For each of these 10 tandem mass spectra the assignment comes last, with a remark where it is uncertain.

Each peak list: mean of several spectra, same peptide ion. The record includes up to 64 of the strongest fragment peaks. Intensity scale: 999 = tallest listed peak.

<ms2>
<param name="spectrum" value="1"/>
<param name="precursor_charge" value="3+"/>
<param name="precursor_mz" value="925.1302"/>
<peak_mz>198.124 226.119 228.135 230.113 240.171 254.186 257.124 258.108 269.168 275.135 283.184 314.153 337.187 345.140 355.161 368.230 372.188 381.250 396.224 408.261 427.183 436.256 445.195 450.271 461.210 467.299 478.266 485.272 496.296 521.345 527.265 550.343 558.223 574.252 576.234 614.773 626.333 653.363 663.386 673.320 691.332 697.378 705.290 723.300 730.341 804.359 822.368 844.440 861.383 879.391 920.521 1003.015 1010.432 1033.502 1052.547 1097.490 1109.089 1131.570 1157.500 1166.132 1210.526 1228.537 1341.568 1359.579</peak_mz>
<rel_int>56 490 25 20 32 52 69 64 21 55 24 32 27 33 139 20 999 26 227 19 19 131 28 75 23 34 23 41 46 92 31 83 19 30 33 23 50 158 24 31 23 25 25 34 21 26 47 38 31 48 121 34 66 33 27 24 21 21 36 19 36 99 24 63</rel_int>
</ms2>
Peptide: MSLEDFVGMFAMPALNVPAVPAIPQQ (confidence 0.99)
PTMs: none
Calculated mass: 2772.3689 Da
Peak labels:
mz,ion
198.124,int(PQ-CO)
226.119,int(PQ)
228.135,int(LN)
257.124,y2-H2O+
258.108,y2-NH3+
275.135,y2+
314.153,b3-H2O+
355.161,y3-NH3+
372.188,y3+
381.250,int(VPAI)
396.224,int(PALN)
436.256,int(PAVPA)
445.195,int(SLED)
461.210,b4+
485.272,y4+
558.223,b5-H2O+
576.234,b5+
653.363,y6+
705.290,b6-H2O+
723.300,b6+
804.359,b7-H2O+
822.368,b7+
861.383,b8-H2O+
879.391,b8+
920.521,y9+
1010.432,b9+
1157.500,b10+
1210.526,b11-H2O+
1228.537,b11+
1341.568,b12-H2O+
1359.579,b12+

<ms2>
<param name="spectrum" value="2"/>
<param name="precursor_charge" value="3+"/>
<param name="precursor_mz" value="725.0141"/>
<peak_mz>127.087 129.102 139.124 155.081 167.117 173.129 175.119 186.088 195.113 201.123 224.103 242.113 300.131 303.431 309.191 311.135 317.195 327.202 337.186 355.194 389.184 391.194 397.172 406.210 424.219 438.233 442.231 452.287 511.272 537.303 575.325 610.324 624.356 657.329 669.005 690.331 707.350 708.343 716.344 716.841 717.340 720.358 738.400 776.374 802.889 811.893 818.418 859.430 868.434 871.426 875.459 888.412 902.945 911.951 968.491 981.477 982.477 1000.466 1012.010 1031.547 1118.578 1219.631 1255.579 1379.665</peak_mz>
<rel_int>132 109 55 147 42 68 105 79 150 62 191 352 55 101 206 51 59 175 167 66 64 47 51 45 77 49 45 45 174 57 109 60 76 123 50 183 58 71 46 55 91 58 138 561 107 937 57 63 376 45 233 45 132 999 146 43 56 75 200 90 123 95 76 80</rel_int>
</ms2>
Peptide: NANVVM[+15.9949]VM[+15.9949]GGNAAEAHPVGFR (confidence 0.60)
Peak labels:
mz,ion
175.119,y1+
186.088,b2+
300.131,b3+
575.325,y5+

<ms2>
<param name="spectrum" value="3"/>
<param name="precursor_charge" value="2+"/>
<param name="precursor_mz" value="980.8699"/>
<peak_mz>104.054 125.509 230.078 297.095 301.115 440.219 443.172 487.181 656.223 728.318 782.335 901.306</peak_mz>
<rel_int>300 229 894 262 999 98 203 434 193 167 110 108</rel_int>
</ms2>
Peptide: NDAADLGAAGGM[+15.9949]GGMGGMGGMM[+15.9949] (confidence 0.40); or NDAADLGAAGGM[+15.9949]GGMGGMGGM[+15.9949]M (confidence 0.25); or NDAADLGAAGGMGGM[+15.9949]GGMGGMM[+15.9949] (confidence 0.05); or NDAADLGAAGGMGGM[+15.9949]GGMGGM[+15.9949]M (confidence 0.05)
Positional isomers that this scan does not fully resolve.
Peak labels, assuming the first:
mz,ion
104.054,immonium M
230.078,b2+
297.095,y2+
301.115,b3+
487.181,b5+
656.223,y7+
728.318,b8+
782.335,b9-NH3+
901.306,y10+

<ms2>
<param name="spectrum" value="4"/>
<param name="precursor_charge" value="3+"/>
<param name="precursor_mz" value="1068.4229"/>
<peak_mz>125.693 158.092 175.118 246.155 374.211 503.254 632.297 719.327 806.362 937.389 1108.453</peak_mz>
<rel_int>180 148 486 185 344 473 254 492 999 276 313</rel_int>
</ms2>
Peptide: NASNDGSEGMLGAGTGM[+15.9949]DANGGN[+0.9840]GNMSSEEQAR (confidence 0.30); or NASNDGSEGMLGAGTGM[+15.9949]DAN[+0.9840]GGNGNMSSEEQAR (confidence 0.25); or N[+0.9840]ASNDGSEGMLGAGTGM[+15.9949]DANGGNGNMSSEEQAR (confidence 0.25); or NASN[+0.9840]DGSEGMLGAGTGM[+15.9949]DANGGNGNMSSEEQAR (confidence 0.05)
Positional isomers that this scan does not fully resolve.
Peak labels, assuming the first:
mz,ion
158.092,a2+
175.118,y1+
246.155,y2+
374.211,y3+
503.254,y4+
632.297,y5+
719.327,y6+
806.362,y7+
937.389,y8+
1108.453,y10+

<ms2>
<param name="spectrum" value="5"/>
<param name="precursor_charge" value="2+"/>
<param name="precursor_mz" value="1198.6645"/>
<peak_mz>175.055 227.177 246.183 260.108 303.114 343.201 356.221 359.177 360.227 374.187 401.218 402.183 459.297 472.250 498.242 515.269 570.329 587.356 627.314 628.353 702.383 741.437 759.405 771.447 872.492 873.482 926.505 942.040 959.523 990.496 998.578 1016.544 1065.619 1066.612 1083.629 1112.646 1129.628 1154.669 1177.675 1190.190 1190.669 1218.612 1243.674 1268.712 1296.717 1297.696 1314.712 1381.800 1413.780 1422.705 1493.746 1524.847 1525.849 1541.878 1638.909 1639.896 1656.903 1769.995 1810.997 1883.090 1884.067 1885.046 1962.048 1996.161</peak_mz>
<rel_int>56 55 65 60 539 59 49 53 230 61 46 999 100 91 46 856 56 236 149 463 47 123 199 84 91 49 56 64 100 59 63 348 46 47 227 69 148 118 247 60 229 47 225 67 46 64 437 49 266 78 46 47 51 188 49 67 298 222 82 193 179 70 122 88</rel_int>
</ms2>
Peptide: [+42.0106]-MQVILLDKVANLGSLGDQVNVK (confidence 0.99)
PTMs: acetylation on the N-terminus
Calculated mass: 2395.3145 Da
Peak labels:
mz,ion
227.177,int(IL)
246.183,y2+
343.201,y3-NH3+
360.227,y3+
459.297,y4+
570.329,y5-NH3+
587.356,y5+
702.383,y6+
759.405,y7+
771.447,y15++
872.492,y8+
873.482,y8+ isotope
942.040,y18++
959.523,y9+
998.578,y19++
1016.544,y10+
1065.619,b9-NH3+
1066.612,b9-NH3+ isotope
1129.628,y11+
1243.674,y12+
1297.696,y13-NH3+
1314.712,y13+
1413.780,y14+
1524.847,b14+
1525.849,b14+ isotope
1541.878,y15+
1656.903,y16+
1769.995,y17+
1883.090,y18+
1884.067,y18+ isotope
1885.046,y18+ 2nd isotope
1996.161,y19+

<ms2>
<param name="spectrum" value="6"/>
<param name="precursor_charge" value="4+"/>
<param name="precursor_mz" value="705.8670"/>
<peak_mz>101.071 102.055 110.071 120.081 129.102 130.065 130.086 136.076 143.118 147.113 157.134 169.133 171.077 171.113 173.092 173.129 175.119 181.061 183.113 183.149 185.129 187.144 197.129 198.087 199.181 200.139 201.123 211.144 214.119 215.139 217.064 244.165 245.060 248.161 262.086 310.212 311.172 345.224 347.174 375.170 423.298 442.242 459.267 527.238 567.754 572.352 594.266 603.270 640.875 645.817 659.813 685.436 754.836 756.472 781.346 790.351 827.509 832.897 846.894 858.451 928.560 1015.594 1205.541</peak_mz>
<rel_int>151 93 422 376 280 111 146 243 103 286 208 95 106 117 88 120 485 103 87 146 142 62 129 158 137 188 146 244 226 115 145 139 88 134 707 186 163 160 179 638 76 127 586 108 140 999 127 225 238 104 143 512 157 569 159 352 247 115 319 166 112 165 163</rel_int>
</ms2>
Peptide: M[+15.9949]NIPVFHDDQHGTAIISTAAILNGLR (confidence 0.99)
PTMs: oxidation on M1
Calculated mass: 2819.4388 Da
Peak labels:
mz,ion
101.071,immonium Q
110.071,immonium H
120.081,immonium F
143.118,int(GL-CO)
157.134,int(AI-CO)
169.133,int(PV-CO)
171.113,int(GL)
173.092,int(TA)
173.129,int(IS-CO)
175.119,y1+
183.113,int(IS-H2O)
183.149,int(IP-CO)
185.129,int(AI)
197.129,int(PV)
198.087,b2-CH4SO+
201.123,int(IS)
211.144,int(IP)
245.060,b2-NH3+
262.086,b2+
310.212,int(IPV)
311.172,b3-CH4SO+
345.224,y3+
347.174,a3+
375.170,b3+
442.242,y4-NH3+
459.267,y4+
527.238,b14+++
572.352,y5+
685.436,y6+
754.836,b13++
756.472,y7+
781.346,b14-H2O++
790.351,b14++
827.509,y8+
846.894,b15++
928.560,y9+
1015.594,y10+

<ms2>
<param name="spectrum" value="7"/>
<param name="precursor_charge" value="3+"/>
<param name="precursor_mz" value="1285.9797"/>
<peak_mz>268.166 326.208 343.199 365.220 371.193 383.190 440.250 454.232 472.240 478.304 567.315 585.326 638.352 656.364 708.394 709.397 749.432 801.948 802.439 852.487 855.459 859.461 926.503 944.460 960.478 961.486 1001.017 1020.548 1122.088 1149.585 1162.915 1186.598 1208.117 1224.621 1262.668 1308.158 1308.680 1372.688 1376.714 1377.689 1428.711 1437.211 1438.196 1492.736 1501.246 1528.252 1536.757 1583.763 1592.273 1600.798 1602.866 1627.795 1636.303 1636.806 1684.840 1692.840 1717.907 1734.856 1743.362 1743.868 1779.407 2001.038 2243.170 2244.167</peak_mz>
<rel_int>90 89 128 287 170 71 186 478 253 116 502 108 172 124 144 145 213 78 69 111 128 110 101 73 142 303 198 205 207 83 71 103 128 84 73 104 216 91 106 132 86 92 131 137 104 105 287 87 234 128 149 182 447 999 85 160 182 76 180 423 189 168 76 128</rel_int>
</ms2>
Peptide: N[+0.9840]ALATIAQAQEESLGDNKPADDLLNLEGVDRDLAFK (confidence 0.99)
PTMs: deamidation on N1
Calculated mass: 3854.9174 Da
Peak labels:
mz,ion
343.199,a4+
365.220,y3+
371.193,b4+
454.232,b5-H2O+
472.240,b5+
478.304,y4+
567.315,b6-H2O+
585.326,b6+
638.352,b7-H2O+
656.364,b7+
749.432,y6+
801.948,y14++
802.439,y14++ isotope
855.459,b9+
859.461,y15++
1001.017,y18++
1020.548,y9+
1122.088,y20++
1149.585,y10+
1208.117,y22++
1262.668,y11+
1308.158,y24++
1308.680,y24++ isotope
1372.688,y25++
1376.714,y12+
1428.711,y26-NH3++
1437.211,y26++
1438.196,b28-H2O++
1492.736,y27-NH3++
1501.246,y27++
1528.252,y28-NH3++
1536.757,y28++
1592.273,y29-NH3++
1600.798,y29++
1602.866,y14+
1627.795,y30-NH3++
1636.303,y30++
1636.806,y30++ isotope
1692.840,y31++
1717.907,y15+
1734.856,y32-NH3++
1743.362,y32++
1743.868,y32++ isotope
2001.038,y18+
2243.170,y20+
2244.167,y20+ isotope

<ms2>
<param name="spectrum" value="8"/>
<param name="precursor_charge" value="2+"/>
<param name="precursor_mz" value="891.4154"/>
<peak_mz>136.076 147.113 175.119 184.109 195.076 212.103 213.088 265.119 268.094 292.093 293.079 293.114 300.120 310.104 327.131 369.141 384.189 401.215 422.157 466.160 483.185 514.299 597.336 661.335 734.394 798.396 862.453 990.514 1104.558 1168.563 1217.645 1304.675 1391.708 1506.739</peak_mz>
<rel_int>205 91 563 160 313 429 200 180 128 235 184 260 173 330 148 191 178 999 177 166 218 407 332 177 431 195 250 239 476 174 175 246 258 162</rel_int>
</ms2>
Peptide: NPDSSLNQQHM[+15.9949]LPER (confidence 0.99)
PTMs: oxidation on M11
Calculated mass: 1780.8162 Da
Peak labels:
mz,ion
175.119,y1+
184.109,a2+
195.076,b2-NH3+
212.103,b2+
213.088,int(PD)
300.120,int(PDS)
310.104,b3-NH3+
327.131,b3+
384.189,y3-NH3+
401.215,y3+
483.185,b5-H2O+
514.299,y4+
597.336,y5-CH4SO+
661.335,y5+
734.394,y6-CH4SO+
798.396,y6+
862.453,y7-CH4SO+
990.514,y8-CH4SO+
1104.558,y9-CH4SO+
1168.563,y9+
1217.645,y10-CH4SO+
1304.675,y11-CH4SO+
1391.708,y12-CH4SO+
1506.739,y13-CH4SO+

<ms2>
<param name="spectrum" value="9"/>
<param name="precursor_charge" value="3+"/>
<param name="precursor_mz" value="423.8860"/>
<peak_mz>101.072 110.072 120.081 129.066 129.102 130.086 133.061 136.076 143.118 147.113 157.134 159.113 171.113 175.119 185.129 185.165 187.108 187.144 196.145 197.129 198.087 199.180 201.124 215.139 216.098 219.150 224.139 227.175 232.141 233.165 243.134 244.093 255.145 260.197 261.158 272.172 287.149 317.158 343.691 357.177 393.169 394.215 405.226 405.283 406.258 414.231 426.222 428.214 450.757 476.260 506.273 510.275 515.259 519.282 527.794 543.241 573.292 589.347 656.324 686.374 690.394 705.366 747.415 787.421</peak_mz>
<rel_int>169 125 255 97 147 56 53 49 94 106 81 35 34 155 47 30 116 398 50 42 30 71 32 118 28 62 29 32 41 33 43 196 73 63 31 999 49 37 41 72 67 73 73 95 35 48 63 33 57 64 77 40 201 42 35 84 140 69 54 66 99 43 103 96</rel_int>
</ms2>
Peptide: N[+0.9840]QIADLVGADPR (confidence 0.99)
PTMs: deamidation on N1
Calculated mass: 1268.6361 Da
Peak labels:
mz,ion
101.072,immonium Q
175.119,y1+
216.098,a2+
244.093,b2+
255.145,y2-NH3+
272.172,y2+
357.177,b3+
428.214,b4+
515.259,y5+
543.241,b5+
656.324,b6+

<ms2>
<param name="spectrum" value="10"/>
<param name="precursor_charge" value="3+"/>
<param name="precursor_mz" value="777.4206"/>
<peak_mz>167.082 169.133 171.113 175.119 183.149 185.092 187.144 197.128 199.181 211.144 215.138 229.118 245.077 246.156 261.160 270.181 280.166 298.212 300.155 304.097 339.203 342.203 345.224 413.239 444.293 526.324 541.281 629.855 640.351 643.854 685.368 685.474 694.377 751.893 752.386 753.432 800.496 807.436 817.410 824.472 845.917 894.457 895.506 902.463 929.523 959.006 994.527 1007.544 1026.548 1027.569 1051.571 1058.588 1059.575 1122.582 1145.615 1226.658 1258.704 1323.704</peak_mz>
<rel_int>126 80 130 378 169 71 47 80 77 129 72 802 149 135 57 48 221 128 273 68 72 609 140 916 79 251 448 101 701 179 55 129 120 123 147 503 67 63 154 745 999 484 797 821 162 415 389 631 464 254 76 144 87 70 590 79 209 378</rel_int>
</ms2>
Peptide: NN[+0.9840]IAHMLVLPSLMAAIVTQHR (confidence 0.65); or N[+0.9840]NIAHMLVLPSLMAAIVTQHR (confidence 0.30)
Positional isomers that this scan does not fully resolve.
Peak labels, assuming the first:
mz,ion
167.082,int(PS-H2O)
175.119,y1+
183.149,int(LP-CO)
185.092,int(PS)
211.144,int(LP)
229.118,int(N[+0.9840]I)
300.155,int(N[+0.9840]IA)
541.281,y4+
640.351,y5+
643.854,b12-H2O++
753.432,y6+
807.436,y7-NH3+
824.472,y7+
894.457,b8+
895.506,y8+
994.527,y18++
1007.544,b9+
1026.548,y9+
1027.569,y9+ isotope
1122.582,y10-NH3+
1226.658,y11+
1323.704,y12+

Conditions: Origin (species): Escherichia coli. Fragmentation type: HCD.